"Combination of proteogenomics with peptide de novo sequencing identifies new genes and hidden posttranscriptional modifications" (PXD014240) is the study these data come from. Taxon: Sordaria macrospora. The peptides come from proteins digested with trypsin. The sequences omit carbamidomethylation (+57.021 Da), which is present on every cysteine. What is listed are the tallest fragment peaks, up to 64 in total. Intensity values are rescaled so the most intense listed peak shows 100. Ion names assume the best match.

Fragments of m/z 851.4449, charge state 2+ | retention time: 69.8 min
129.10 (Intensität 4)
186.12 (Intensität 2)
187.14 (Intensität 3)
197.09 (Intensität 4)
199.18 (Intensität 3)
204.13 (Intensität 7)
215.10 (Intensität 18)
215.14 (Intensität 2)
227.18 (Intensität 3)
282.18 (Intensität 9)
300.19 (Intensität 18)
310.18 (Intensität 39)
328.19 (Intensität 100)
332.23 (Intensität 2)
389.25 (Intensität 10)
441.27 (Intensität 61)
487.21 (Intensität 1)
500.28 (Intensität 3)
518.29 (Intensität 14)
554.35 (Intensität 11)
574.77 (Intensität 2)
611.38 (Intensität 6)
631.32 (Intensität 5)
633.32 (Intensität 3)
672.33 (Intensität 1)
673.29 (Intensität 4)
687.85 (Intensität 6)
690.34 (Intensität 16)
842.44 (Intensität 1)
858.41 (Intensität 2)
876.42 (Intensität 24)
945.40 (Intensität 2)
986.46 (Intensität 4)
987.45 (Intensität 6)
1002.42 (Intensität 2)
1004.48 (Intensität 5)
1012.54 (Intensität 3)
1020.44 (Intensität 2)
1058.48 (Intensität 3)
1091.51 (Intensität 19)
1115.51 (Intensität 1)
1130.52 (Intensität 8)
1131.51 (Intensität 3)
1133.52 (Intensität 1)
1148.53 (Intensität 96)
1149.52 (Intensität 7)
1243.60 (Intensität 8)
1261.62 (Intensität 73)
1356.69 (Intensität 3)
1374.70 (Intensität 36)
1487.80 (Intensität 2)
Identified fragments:
204.13	y2 +GK
332.23	y3 +K
389.25	y4 +G
518.29	y5 +E
633.32	y6 +D
690.34	y7 +G
876.42	y8 +W
1004.48	y9 +Q
1091.51	y10 +S
1148.53	y11 +G
574.77	y11^2+
1261.62	y12 +L
631.32	y12^2+
1374.70	y13 +I
687.85	y13^2+
1487.80	y14 +I
215.10	b2 +(ac)-AT
328.19	b3 +I
441.27	b4 +I
554.35	b5 +L
611.38	b6 +G
1012.54	b9 +SQW
129.10	y1-H2O
186.12	y2-H2O
500.28	y5-H2O
672.33	y7-H2O
858.41	y8-H2O
986.46	y9-H2O
987.45	y9-NH3
1130.52	y11-H2O
1131.51	y11-NH3
1243.60	y12-H2O
1356.69	y13-H2O
197.09	b2-H2O
310.18	b3-H2O
300.19	a3
842.44	parent-H2O^2+
187.14	int. TI-CO
199.18	int. II-CO
215.14	int. TI
227.18	int. II
Rank 1: (ac)-ATIILGSQWGDEGKGK (almost certain, 99%)
Modified residues: acetylation on the N-terminus | Precursor error: +1.1 ppm | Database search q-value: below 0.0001 | From protein: Adenylosuccinate synthetase (SMACR_09309, A0A8S8ZKW7) | Protein's organism: Sordaria macrospora